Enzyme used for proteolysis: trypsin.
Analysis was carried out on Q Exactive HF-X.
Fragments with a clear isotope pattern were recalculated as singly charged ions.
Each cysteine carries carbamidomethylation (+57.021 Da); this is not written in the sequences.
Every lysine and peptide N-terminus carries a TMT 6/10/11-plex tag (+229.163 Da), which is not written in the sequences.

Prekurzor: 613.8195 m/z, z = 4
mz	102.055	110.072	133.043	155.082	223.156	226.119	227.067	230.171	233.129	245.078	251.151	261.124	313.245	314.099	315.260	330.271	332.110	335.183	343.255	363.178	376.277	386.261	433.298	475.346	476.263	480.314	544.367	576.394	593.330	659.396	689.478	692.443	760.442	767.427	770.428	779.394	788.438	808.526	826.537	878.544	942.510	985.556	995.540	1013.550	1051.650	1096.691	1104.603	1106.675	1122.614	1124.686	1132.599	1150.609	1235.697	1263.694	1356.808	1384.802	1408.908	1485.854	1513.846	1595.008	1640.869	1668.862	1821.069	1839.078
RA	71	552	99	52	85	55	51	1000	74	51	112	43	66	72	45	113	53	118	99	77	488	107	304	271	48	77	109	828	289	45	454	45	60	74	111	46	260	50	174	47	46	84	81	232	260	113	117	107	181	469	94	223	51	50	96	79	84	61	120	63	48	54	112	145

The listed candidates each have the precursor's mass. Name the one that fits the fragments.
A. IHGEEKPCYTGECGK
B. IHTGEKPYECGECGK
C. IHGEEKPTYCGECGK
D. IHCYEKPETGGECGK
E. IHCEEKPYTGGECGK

Option B. Number of matched b and y ions: 6 for A, 10 for B, 7 for C, 6 for D and 6 for E.

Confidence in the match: 99%
What each peak is:
- imm E, 102.055
- imm H, 110.072
- imm C(cam), 133.043
- cleaved tag, 230.171
- a1, 315.260
- b1, 343.255
- y1, 376.277
- y2, 433.298
- b2, 480.314
- y3, 593.330
- b5, 767.427
- y5, 779.394
- a6, 1096.691
- b6-H2O, 1106.675
- b6, 1124.686
- a8, 1356.808
- b8, 1384.802
- a9, 1485.854
- b9, 1513.846